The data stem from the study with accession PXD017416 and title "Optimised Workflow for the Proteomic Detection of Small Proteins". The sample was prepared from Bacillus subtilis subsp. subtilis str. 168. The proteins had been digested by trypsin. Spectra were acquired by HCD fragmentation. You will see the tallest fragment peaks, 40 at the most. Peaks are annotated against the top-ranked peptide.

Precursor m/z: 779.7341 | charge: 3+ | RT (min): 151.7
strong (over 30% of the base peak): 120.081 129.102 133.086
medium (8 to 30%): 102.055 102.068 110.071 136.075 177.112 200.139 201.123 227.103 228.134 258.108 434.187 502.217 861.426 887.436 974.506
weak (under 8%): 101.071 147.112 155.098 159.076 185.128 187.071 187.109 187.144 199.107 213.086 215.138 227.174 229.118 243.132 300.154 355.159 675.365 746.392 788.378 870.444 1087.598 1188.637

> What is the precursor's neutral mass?
2336.180 Da, found by subtracting 1.00728 from the m/z and multiplying the difference by 3.

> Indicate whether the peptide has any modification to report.
Yes, namely deamidation on N19.

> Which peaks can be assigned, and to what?
y1	147.11
y4	434.19
y6	675.37
y7	746.39
y8	861.43
y9	974.51
y10	1087.60
y11	1188.64
b2	187.07
b8	788.38
b9	887.44
y1-H2O	129.10
a2	159.08
internal LDA	300.15
F immonium	120.08

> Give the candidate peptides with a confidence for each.
* DATKAVDSVFDTILDALKN(deam)GDK - 95%

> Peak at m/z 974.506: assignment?
m/z 974.506 is y9: the last 9 residues (LDALKNGDK), charge 1+.